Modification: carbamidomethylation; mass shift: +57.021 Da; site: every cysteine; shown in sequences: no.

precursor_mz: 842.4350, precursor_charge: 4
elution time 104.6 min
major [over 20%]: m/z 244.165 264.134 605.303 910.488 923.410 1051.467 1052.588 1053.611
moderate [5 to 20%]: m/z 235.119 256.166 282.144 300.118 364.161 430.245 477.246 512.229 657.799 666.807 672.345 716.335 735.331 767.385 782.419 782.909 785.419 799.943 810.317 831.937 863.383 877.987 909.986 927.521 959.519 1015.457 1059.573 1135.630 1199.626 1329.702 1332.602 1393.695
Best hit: STEEPHELQPTTVVGVVGIGHM[+15.9949]PGIIQNWPK, very high
Modifications: oxidation on M22 | Theoretical neutral mass: 3365.7078 Da | Intensity explained: 82% | Bonds covered: 15 of 30 | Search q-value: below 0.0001 | Source protein: TraB domain-containing protein (MEDL_27325, A0A8S3RWN0) | Organism: Mytilus edulis | Order taken from the database: S1-E7, P10-T11, T12-V13, G15-V16, G18-I19, G20-H21, P23-I25, Q27-N28, P30-K31
Annotation: y2 244.165, y3 430.245, y5 672.345, y6 785.419, y9 1052.588, y10 1199.626, y12 1393.695, y14^2+ 782.419, y15^2+ 831.937, y17^2+ 909.986, y18^2+ 959.519, y20^2+ 1059.573, b7 810.317, b8 923.410, b9 1051.467, y4-NH3^2+ 264.134, y10-CH4SO 1135.630, y12-CH4SO 1329.702, y15-CH4SO^2+ 799.943, y17-CH4SO^2+ 877.987, y18-CH4SO^2+ 927.521, b3-H2O 300.118, b12-H2O 1332.602, b12-H2O^2+ 666.807, b13-H2O^2+ 716.335, int PH 235.119, int VVG 256.166, int EPH 364.161, int PHEL 477.246, int PHELQ 605.303, y17^2+ M+1 910.488

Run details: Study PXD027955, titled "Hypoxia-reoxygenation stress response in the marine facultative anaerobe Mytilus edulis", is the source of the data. Species of origin: Mytilus edulis. Digestion enzyme: trypsin. The peptides were measured on Q Exactive.